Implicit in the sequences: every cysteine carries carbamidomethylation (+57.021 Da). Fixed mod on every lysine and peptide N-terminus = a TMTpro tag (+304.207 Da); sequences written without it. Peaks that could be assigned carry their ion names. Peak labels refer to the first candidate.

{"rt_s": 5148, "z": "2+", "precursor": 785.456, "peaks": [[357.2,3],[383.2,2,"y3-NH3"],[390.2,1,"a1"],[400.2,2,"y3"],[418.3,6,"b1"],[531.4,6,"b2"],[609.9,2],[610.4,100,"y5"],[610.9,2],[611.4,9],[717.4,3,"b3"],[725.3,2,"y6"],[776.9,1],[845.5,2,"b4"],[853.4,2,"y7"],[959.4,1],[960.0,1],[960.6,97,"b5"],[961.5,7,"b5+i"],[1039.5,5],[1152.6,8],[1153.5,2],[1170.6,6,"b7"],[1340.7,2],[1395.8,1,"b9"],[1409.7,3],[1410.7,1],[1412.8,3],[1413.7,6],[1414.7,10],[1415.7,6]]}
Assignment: LLWQDPLPQR
Confidence in the match: 99%
Alternative assignments: none close
PTMs: only the fixed ones
Formula: C67[13C]7H117N17[15N]2O18
Calculated mass: 1568.9000 Da
Intensity explained: 79%
Bonds covered: 7 of 9
Protein: Catalase-peroxidase (katG, A0A291Q0V3)
Protein positions: 437-446
Protein's organism: Streptomyces formicae
Precursor neutral mass: 1568.897 Da
Order taken from the database: P6-L7, P8-Q9

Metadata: Origin (species): Streptomyces formicae. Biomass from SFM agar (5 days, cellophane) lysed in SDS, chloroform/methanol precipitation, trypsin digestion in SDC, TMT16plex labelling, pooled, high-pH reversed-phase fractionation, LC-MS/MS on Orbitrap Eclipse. Sample details: material: whole-cell biomass; medium: SFM agar; time: 5 days growth. The protease here was trypsin. Measured on Orbitrap Eclipse (CID). Expect fragment mass errors of up to 0.5 m/z.